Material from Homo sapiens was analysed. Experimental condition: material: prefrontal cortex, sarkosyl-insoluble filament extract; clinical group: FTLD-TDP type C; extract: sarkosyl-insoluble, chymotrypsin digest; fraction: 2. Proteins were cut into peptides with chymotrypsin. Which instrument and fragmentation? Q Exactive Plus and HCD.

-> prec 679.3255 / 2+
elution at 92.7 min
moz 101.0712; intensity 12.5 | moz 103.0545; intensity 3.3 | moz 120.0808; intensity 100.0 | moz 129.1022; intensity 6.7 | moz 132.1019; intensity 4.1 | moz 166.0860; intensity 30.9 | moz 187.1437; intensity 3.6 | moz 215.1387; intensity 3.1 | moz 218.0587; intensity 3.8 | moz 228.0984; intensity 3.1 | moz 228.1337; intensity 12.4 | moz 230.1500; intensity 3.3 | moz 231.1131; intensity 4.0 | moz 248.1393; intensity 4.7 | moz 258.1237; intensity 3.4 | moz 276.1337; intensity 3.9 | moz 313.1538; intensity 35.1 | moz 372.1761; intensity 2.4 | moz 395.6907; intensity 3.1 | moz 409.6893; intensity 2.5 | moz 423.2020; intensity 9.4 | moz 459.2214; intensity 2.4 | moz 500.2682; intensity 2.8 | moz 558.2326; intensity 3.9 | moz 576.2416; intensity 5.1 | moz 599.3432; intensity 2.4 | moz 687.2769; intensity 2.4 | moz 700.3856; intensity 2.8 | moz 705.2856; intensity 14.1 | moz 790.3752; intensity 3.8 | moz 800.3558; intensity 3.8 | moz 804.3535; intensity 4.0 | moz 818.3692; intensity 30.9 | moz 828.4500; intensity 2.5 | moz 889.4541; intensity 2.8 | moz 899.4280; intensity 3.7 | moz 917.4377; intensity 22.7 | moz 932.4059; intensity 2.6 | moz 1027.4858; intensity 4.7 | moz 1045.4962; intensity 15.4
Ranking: {"GC(+57.02)TKEEIVQFF": 0.99}
Modifications: carbamidomethylation on C2
Backbone bonds with an ion: 7 of 10
Protein: Heterogeneous nuclear ribonucleoprotein F (HNRNPF, P52597)
Location: 121-131
Organism: Homo sapiens
Observed mass: 1356.636 Da
Residues whose order the peaks leave open: G1-C2, T3-E5
Peak assignments: 120.0808 immonium F; 313.1538 y2; 166.0860 y1; 818.3692 b7; 917.4377 b8; 1045.4962 b9; 705.2856 b6; 101.0712 immonium Q; 228.1337 internal-VQ; 423.2020 y3-H2O; 576.2416 b5; 1027.4858 b9-H2O; 248.1393 internal-QF-CO; 276.1337 internal-QF; 558.2326 b5-H2O; 800.3558 b7-H2O; 218.0587 b2; 790.3752 a7; 899.4280 b8-H2O; 230.1500 internal-TK; 500.2682 internal-KEEI; 409.6893 b7++; 687.2769 b6-H2O; 372.1761 internal-EEI; 459.2214 b8++